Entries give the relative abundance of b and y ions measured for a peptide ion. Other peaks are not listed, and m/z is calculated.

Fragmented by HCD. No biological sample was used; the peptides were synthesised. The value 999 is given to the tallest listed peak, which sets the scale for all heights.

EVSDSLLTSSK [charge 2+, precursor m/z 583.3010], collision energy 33
147.113 117 y1
229.118 202 b2
234.145 277 y2
316.150 68 b3
321.177 550 y3
422.225 999 y4
431.177 6 b4
518.209 4 b5
535.309 757 y5
631.293 5 b6
648.393 298 y6
735.425 528 y7
850.452 251 y8
937.484 910 y9
1036.552 23 y10

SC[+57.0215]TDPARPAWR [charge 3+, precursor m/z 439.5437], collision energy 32
175.119 183 y1
248.070 39 b2
343.198 59 y5^2
378.717 51 y6^2
427.243 999 y7^2
484.757 80 y8^2
529.288 54 y4
535.281 188 y9^2
615.296 40 y10^2
685.389 11 y5

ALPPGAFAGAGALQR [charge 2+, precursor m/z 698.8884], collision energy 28
175.119 5 y1
185.128 9 b2
282.181 4 b3
303.178 1 y2
507.293 2 b6
544.320 6 y5
558.301 56 y12^2
606.828 999 y13^2
615.357 1 y6
654.361 4 b7
663.370 1 y14^2
672.379 19 y7
725.398 4 b8
743.416 17 y8
890.484 14 y9
961.521 6 y10
1018.543 11 y11
1115.596 46 y12
1212.648 14 y13

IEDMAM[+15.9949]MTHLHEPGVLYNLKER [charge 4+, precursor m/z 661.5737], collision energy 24
175.119 29 y1
243.134 405 b2
358.161 118 b3
468.269 18 y7^2
594.840 135 y10^2
659.362 34 y11^2
659.383 34 y5
695.352 143 y17^3
719.031 268 y18^3
727.891 20 y12^2
728.307 20 b12^2
762.711 190 y19^3
780.711 30 b20^3
784.433 28 y13^2
801.054 999 y20^3
822.447 49 y6
844.068 351 y21^3
852.963 31 y14^2
854.878 19 b15^2
903.487 17 y15^2
1078.043 26 y18^2
1188.674 43 y10

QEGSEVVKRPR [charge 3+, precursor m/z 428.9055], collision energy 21
175.119 10 y1
258.108 76 b2
272.172 7 y2
278.688 13 y4^2
328.222 53 y5^2
377.756 145 y6^2
442.277 157 y7^2
485.793 105 y8^2
514.304 999 y9^2
555.799 7 b10^2
578.825 165 y10^2

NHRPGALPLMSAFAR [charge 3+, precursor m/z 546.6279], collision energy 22
175.119 29 y1
252.109 35 b2
317.164 31 b6^2
341.671 33 y6^2
373.706 554 b7^2
393.224 72 y3
408.210 26 b3
422.233 242 b8^2
446.739 999 y8^2
464.262 114 y4
478.775 447 b9^2
503.281 37 y9^2
544.295 264 b10^2
551.294 402 y5
587.811 92 b11^2
615.837 32 y12^2
633.322 44 b6
682.334 443 y6
693.887 242 y13^2
746.406 606 b7
762.417 47 y14^2
795.418 208 y7
892.471 300 y8
956.542 34 b9

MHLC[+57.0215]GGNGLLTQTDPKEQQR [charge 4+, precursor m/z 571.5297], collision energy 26
175.119 29 y1
269.107 64 b2
382.191 42 b3
385.657 27 b7^2
393.217 544 y6^2
410.874 32 y10^3
414.168 163 b8^2
448.569 23 y11^3
501.254 88 y8^2
560.279 90 y4
562.292 65 y15^3
565.283 180 y9^2
615.807 704 y10^2
672.337 999 y18^3
672.349 999 y11^2
728.891 75 y12^2
757.402 85 y13^2
770.307 44 b7
785.426 142 y6
827.329 307 b8
900.453 32 y7
940.413 137 b9
1001.501 22 y8

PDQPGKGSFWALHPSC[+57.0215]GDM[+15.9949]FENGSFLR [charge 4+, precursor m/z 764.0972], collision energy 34
175.119 237 y1
213.087 206 b2
288.203 104 y2
341.146 433 b3
435.271 127 y3
438.198 22 b4
495.220 29 b5
522.303 147 y4
579.325 551 y5
586.280 45 b11^2
623.315 36 b6
642.822 32 b12^2
646.625 210 b18^3
680.336 27 b7
693.368 999 y6
695.637 42 b19^3
711.352 107 b13^2
713.984 30 y18^3
803.394 46 b15^2
822.410 455 y7
914.437 69 b9
960.423 35 b26^3
969.434 604 b18^2
1042.951 162 b19^2
1284.637 82 b12
1421.696 82 b13